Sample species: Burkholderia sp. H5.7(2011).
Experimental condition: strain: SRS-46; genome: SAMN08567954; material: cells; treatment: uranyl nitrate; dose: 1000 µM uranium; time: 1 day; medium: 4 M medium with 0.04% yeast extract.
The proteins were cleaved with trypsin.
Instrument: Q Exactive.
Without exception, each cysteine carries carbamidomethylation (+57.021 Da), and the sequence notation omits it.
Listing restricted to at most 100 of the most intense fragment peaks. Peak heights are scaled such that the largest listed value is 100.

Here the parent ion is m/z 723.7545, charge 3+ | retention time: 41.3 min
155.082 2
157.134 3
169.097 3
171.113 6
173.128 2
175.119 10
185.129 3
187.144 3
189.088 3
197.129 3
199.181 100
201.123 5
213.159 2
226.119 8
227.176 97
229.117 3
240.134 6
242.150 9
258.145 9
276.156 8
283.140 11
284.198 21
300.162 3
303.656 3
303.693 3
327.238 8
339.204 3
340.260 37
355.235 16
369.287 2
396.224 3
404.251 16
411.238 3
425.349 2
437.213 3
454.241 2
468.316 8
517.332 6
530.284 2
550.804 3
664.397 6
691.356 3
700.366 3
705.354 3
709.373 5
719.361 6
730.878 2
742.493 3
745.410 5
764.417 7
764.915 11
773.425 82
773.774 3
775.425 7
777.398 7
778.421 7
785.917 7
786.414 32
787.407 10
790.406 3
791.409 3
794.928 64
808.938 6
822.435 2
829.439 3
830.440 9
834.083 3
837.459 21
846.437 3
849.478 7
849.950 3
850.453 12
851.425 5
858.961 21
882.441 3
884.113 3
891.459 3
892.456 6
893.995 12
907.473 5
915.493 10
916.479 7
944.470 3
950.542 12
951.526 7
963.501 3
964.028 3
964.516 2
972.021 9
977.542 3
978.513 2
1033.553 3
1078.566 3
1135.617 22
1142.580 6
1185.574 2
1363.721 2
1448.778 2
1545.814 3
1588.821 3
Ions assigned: 276.156 y2+ | 404.251 y3+ | 517.332 y4+ | 664.397 y5+ | 849.478 y7+ | 977.542 y8+ | 1135.617 y10+ | 1363.721 y12+ | 1588.821 y15+ | 794.928 y15++ | 830.440 y16++ | 858.961 y17++ | 915.493 y18++ | 972.021 y19++ | 227.176 b2+ | 340.260 b3+ | 258.145 y2-H2O+ | 709.373 y13-NH3++ | 785.917 y15-H2O++ | 786.414 y15-NH3++ | 849.950 y17-H2O++ | 850.453 y17-NH3++ | 199.181 a2+ | 155.082 int. PG | 169.097 int. AP | 171.113 int. LG | 226.119 int. GAP | 242.150 int. LGA | 283.140 int. GAPG | 284.198 int. LLG | 339.204 int. LGAP | 355.235 int. LLGA | 454.241 int. PGAGK[Carbamyl]
Proposed sequence: LILLGAPGAGK[Carbamyl]GTQANFIKEK
Conf.: 0.80
Observed mass: 2168.242 Da